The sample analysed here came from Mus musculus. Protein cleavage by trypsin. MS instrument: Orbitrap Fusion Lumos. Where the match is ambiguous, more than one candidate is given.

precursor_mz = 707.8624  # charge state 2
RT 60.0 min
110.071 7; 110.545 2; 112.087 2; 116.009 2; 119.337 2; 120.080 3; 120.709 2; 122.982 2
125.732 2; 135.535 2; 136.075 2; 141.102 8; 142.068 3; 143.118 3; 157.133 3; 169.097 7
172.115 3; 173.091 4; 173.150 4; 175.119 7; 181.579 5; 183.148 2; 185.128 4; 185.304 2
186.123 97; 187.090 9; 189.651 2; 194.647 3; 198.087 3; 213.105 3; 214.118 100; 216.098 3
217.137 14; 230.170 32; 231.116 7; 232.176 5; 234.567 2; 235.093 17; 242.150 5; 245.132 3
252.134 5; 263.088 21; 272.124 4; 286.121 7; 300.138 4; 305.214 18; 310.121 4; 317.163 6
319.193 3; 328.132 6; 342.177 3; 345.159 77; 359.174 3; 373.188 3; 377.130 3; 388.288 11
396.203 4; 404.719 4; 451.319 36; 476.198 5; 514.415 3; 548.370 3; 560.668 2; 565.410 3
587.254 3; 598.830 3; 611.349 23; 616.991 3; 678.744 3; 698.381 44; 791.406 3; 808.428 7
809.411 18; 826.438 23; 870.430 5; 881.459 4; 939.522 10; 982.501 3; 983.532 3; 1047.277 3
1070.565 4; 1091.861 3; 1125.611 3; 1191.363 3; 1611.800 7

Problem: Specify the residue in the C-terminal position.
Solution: K (lysine).

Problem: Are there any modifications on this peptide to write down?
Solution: Yes, this peptide carries carbamidomethylation on C8 and a TMTpro tag on K9.

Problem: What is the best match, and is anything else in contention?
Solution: NVMMIQSC(cam)K(tmtpro) (confidence 99%)

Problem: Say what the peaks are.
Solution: a2 186.123, int QS-H2O 198.087, b2 214.118, int QS 216.098, int MI-CO 217.137, int VM 231.116, int MM-CO 235.093, int IQ 242.150, int MI 245.132, int MM 263.088, whole tag 305.214, a3 317.163, b3-NH3 328.132, b3 345.159, int MIQ 373.188, y4-H2O(2+) 404.719, y1 451.319, b4 476.198, y2 611.349, y3 698.381, y4-H2O 808.428, y4-NH3 809.411, y4 826.438, y5 939.522, y6 1070.565

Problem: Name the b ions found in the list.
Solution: b2, b3 and b4.

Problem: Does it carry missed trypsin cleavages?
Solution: Missed sites: 0.

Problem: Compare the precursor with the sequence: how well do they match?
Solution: From the calculated m/z, 707.8624, an error of 0.0 ppm follows.

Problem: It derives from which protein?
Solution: CCN family member 1 (Ccn1, P18406), residues 344 to 352.